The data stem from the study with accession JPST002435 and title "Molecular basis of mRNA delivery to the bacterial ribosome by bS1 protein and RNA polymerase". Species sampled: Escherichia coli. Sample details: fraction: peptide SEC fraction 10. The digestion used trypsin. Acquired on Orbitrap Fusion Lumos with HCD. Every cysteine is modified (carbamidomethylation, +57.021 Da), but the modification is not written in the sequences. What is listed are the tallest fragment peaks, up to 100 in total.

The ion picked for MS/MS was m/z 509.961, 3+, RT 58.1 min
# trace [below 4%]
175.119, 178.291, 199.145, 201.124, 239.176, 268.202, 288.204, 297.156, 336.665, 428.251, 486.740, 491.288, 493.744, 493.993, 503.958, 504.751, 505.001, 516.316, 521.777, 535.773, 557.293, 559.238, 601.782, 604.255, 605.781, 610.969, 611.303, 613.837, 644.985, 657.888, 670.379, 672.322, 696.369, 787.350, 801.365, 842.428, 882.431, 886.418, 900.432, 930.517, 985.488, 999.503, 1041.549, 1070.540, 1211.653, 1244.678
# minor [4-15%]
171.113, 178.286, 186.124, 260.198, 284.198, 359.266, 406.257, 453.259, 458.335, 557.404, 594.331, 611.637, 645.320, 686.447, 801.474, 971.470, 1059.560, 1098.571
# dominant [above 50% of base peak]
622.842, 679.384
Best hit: no reliable match
Measured neutral mass: 1526.861 Da